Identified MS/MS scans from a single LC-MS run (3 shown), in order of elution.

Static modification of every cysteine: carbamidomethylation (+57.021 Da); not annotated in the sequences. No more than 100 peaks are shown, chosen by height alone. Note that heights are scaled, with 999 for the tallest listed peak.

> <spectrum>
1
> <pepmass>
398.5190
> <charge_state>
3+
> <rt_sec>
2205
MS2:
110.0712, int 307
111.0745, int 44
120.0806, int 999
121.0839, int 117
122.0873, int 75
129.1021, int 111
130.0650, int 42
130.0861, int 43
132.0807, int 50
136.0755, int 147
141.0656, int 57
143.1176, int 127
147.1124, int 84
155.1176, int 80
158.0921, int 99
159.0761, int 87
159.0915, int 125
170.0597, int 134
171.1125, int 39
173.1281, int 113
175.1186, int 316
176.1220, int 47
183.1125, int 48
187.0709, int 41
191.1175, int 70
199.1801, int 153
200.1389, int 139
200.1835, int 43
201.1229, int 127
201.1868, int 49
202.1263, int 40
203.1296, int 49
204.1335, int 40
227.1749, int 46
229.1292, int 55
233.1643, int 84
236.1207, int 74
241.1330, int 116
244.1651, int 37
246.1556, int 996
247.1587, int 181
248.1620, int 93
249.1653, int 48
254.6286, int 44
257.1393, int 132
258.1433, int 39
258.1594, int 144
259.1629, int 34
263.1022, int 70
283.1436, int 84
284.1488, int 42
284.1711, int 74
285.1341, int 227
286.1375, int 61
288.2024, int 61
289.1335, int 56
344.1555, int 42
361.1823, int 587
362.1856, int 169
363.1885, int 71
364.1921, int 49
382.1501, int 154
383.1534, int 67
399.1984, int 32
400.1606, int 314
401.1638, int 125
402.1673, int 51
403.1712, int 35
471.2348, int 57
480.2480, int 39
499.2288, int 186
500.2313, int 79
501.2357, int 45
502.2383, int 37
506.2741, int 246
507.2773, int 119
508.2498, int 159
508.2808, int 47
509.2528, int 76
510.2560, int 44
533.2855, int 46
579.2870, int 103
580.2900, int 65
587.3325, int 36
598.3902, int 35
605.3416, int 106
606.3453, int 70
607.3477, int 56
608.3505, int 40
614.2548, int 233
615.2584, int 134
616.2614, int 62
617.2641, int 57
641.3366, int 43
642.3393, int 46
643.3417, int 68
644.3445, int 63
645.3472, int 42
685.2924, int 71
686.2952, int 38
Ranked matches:
* HFDVDAFDAR selected as M+1, probability 99%
Fragment annotation:
175.1186: y1 +R
246.1556: y2 +A
361.1823: y3 +D
508.2498: y4 +F
254.6286: y4^2+
579.2870: y5 +A
285.1341: b2 +HF
400.1606: b3 +D
499.2288: b4 +V
614.2548: b5 +D
685.2924: b6 +A
158.0921: y1-NH3
229.1292: y2-NH3
344.1555: y3-NH3
382.1501: b3-H2O
257.1393: a2
471.2348: a4
159.0761: DA-CO internal
187.0709: DA internal
263.1022: FD internal
286.1375: VDA internal
401.1638: DVDA internal
110.0712: imm. H
120.0806: imm. F
111.0745: imm. H isotope
121.0839: imm. F isotope
176.1220: y1 isotope
247.1587: y2 isotope
258.1433: a2 isotope
362.1856: y3 isotope
363.1885: y3 2nd isotope
383.1534: b3-H2O isotope
402.1673: DVDA internal isotope
500.2313: b4 isotope
501.2357: b4 2nd isotope
509.2528: y4 isotope
510.2560: y4 2nd isotope
580.2900: y5 isotope
615.2584: b5 isotope
616.2614: b5 2nd isotope
686.2952: b6 isotope

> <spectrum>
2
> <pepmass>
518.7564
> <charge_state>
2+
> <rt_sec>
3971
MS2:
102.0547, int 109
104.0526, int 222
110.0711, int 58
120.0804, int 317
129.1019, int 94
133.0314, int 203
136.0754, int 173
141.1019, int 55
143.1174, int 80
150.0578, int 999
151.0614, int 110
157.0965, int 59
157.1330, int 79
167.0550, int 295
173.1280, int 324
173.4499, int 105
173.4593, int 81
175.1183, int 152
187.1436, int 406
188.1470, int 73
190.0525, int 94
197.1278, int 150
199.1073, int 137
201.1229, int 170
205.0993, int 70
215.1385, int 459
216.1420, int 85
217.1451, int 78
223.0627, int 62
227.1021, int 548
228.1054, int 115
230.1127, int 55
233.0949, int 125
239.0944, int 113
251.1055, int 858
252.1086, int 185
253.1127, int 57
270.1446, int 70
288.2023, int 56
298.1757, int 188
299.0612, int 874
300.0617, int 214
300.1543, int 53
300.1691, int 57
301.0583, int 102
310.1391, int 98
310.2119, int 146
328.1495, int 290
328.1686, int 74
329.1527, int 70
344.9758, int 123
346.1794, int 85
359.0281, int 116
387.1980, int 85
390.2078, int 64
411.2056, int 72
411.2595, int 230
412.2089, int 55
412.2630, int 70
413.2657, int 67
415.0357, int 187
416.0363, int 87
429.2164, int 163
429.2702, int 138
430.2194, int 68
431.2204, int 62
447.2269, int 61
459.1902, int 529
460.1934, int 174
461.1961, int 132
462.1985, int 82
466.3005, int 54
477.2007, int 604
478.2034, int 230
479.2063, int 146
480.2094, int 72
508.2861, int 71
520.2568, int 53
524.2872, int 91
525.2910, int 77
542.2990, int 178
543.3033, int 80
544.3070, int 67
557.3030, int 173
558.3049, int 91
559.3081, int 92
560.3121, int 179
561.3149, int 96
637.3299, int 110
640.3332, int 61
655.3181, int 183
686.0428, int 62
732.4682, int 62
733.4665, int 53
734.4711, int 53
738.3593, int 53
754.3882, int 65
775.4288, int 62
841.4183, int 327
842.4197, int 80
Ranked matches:
* LTLTMPETM, probability 99%
Fragment annotation:
150.0578: y1 +M
251.1055: y2 +T
477.2007: y4 +PE
215.1385: b2 +LT
429.2702: b4 +LT
560.3121: b5 +M
233.0949: y2-H2O
459.1902: y4-H2O
197.1278: b2-H2O
310.2119: b3-H2O
411.2595: b4-H2O
542.2990: b5-H2O
187.1436: a2
310.1391: PET-H2O internal
328.1495: PET internal
328.1686: LTM-H2O internal
346.1794: LTM internal
447.2269: TLTM internal
102.0547: imm. E
104.0526: imm. M
151.0614: y1 isotope
188.1470: a2 isotope
216.1420: b2 isotope
252.1086: y2 isotope
253.1127: y2 2nd isotope
329.1527: PET internal isotope
412.2630: b4-H2O isotope
460.1934: y4-H2O isotope
478.2034: y4 isotope
479.2063: y4 2nd isotope
480.2094: y4 3rd isotope
543.3033: b5-H2O isotope
561.3149: b5 isotope

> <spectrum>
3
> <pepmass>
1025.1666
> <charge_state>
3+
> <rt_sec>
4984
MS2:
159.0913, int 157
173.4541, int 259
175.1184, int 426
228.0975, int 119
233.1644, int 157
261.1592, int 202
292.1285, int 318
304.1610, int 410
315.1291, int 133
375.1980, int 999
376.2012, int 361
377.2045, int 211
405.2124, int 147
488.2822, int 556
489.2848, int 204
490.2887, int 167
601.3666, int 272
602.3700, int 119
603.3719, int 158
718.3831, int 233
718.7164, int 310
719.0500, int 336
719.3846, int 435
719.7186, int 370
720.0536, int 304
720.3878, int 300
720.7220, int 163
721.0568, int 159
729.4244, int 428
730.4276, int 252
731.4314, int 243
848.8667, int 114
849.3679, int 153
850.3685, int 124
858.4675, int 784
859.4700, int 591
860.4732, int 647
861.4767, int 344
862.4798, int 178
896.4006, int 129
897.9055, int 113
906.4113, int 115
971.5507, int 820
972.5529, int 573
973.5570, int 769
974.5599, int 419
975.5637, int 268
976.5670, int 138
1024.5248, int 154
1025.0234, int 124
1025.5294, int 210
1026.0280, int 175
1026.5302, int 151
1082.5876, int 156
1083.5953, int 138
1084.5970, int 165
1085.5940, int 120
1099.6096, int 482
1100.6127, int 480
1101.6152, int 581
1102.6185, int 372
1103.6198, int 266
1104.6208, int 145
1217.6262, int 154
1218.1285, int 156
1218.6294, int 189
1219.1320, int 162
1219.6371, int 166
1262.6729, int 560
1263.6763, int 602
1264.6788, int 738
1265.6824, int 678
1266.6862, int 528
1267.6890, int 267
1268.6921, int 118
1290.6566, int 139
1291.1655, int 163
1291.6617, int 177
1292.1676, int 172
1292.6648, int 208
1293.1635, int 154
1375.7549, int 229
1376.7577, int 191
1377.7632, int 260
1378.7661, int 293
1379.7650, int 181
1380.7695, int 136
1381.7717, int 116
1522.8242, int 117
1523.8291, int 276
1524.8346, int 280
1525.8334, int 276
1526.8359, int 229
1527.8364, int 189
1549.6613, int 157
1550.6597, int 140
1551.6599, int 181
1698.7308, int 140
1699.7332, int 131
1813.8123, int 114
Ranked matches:
* GTSSCFGDTAHQWLFLYQLEQLLAER selected as M+3, probability 99%
Fragment annotation:
175.1184: y1 +R
304.1610: y2 +E
375.1980: y3 +A
488.2822: y4 +L
601.3666: y5 +L
729.4244: y6 +Q
858.4675: y7 +E
971.5507: y8 +L
1099.6096: y9 +Q
1262.6729: y10 +Y
1375.7549: y11 +L
1522.8242: y12 +F
1082.5876: y9-NH3
228.0975: b3-H2O
315.1291: b4-H2O
896.4006: b16-NH3^2+
233.1644: LF-CO internal
261.1592: LF internal
292.1285: YQ internal
405.2124: LYQ internal
159.0913: imm. W
376.2012: y3 isotope
489.2848: y4 isotope
602.3700: y5 isotope
603.3719: y5 2nd isotope
730.4276: y6 isotope
731.4314: y6 2nd isotope
859.4700: y7 isotope
860.4732: y7 2nd isotope
861.4767: y7 3rd isotope
972.5529: y8 isotope
973.5570: y8 2nd isotope
974.5599: y8 3rd isotope
1083.5953: y9-NH3 isotope
1084.5970: y9-NH3 2nd isotope
1085.5940: y9-NH3 3rd isotope
1100.6127: y9 isotope
1101.6152: y9 2nd isotope
1102.6185: y9 3rd isotope
1263.6763: y10 isotope
1264.6788: y10 2nd isotope
1265.6824: y10 3rd isotope
1376.7577: y11 isotope
1377.7632: y11 2nd isotope
1378.7661: y11 3rd isotope
1523.8291: y12 isotope
1524.8346: y12 2nd isotope
1525.8334: y12 3rd isotope

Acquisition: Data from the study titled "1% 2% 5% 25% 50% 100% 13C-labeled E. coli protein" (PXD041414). Organism of origin: Escherichia coli. Escherichia coli was grown in M9 medium with glucose at several 13C atom abundances (natural abundance up to 99%) to provide partially labelled proteomes for developing and testing Aerith, a software tool that simulates and visualises isotopic envelopes of labelled peptides and metabolites. A few 50% runs were re-acquired with different precursor isolation windows. Sample details: material: cells; medium: M9 minimal medium with glucose; extract: TCA-acetone protein extract, FASP tryptic digest; treatment: 13C-glucose labelling; dose: 5% 13C atom abundance. Cleaved with trypsin. Peptides were fragmented with HCD and the spectra were recorded on Orbitrap Fusion.